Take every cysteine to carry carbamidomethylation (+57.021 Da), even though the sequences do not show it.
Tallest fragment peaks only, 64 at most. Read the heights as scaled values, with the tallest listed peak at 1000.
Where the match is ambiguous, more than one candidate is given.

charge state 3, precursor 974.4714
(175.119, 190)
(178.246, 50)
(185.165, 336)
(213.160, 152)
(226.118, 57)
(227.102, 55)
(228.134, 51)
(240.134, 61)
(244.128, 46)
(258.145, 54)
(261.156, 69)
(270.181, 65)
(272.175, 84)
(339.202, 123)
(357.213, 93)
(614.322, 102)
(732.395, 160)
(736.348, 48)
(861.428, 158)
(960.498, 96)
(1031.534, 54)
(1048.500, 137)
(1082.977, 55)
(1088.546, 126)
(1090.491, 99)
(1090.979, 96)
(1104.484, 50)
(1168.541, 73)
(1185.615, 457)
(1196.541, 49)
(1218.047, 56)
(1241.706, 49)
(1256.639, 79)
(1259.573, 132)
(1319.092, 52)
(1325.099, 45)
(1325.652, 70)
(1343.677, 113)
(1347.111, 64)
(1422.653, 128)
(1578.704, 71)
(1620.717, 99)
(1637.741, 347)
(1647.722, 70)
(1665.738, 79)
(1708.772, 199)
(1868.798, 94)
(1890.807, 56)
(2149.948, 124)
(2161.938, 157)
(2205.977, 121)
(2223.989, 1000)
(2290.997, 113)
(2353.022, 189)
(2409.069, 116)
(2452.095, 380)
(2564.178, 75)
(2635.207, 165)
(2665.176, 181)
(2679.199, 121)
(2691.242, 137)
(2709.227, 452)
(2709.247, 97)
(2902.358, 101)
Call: LVGSIVEPYYQYQSAPGAVETNSAALR, carrying a calcium ion in place of two protons (+37.947 Da) at an undetermined site (probable, 90%)
Observed mass: 2920.392 Da
Ion assignments:
(175.119, 190) y1
(178.246, 50) unassigned
(185.165, 336) a2
(213.160, 152) b2
(226.118, 57) internal APG
(227.102, 55) unassigned
(228.134, 51) internal GAV
(240.134, 61) internal GSI-H2O
(244.128, 46) internal VGS
(258.145, 54) internal GSI
(261.156, 69) unassigned
(270.181, 65) b3
(272.175, 84) unassigned
(339.202, 123) b4-H2O
(357.213, 93) b4
(614.322, 102) y6-NH3
(732.395, 160) y7
(736.348, 48) b7
(861.428, 158) y8
(960.498, 96) y9
(1031.534, 54) y10
(1048.500, 137) unassigned
(1082.977, 55) unassigned
(1088.546, 126) y11
(1090.491, 99) unassigned
(1090.979, 96) unassigned
(1104.484, 50) unassigned
(1168.541, 73) unassigned
(1185.615, 457) y12
(1196.541, 49) unassigned
(1218.047, 56) y22-NH3²⁺
(1241.706, 49) unassigned
(1256.639, 79) y13
(1259.573, 132) unassigned
(1319.092, 52) unassigned
(1325.099, 45) unassigned
(1325.652, 70) y14-H2O
(1343.677, 113) y14
(1347.111, 64) unassigned
(1422.653, 128) unassigned
(1578.704, 71) b13
(1620.717, 99) unassigned
(1637.741, 347) a14
(1647.722, 70) b14-H2O
(1665.738, 79) b14
(1708.772, 199) unassigned
(1868.798, 94) unassigned
(1890.807, 56) unassigned
(2149.948, 124) unassigned
(2161.938, 157) unassigned
(2205.977, 121) unassigned
(2223.989, 1000) unassigned
(2290.997, 113) b21
(2353.022, 189) y21
(2409.069, 116) unassigned
(2452.095, 380) y22
(2564.178, 75) unassigned
(2635.207, 165) y24-NH3
(2665.176, 181) unassigned
(2679.199, 121) unassigned
(2691.242, 137) y25-H2O
(2709.227, 452) unassigned
(2709.247, 97) y25
(2902.358, 101) unassigned

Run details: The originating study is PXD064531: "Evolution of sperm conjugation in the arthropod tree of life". The digesting enzyme was trypsin. Analysis was carried out on Orbitrap Fusion Lumos.